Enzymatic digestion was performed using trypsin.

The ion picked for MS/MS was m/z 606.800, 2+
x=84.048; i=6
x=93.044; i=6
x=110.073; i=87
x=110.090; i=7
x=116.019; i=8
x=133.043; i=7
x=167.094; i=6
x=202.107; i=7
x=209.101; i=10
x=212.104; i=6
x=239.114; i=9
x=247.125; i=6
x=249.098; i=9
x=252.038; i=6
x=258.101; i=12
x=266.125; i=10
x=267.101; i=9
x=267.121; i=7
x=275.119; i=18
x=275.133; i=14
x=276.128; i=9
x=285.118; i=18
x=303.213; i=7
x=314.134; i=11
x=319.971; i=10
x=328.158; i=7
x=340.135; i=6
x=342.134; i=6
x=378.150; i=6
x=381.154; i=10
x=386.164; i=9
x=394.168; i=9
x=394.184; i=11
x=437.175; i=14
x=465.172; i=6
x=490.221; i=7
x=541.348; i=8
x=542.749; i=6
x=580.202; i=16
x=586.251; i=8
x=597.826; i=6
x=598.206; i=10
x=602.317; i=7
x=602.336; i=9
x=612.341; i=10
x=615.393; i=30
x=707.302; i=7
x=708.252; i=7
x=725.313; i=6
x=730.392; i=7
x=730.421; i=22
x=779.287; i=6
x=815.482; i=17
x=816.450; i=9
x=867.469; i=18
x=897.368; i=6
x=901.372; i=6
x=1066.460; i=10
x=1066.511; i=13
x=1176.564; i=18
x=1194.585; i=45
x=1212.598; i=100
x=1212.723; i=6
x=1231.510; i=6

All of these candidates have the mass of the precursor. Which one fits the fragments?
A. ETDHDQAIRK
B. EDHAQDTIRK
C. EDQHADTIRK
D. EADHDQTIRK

A

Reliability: very strong, 99%
Interpreted peaks:
y2 +RK	303.213
y5 +QAI	615.393
y6 +D	730.421
y7 +H	867.469
b5	598.206
b9	1066.511
b4-18	465.172
b5-18	580.202
b6-18	708.252
b7-18	779.287
p	1212.598
int HDQ	381.154
immonium H	110.073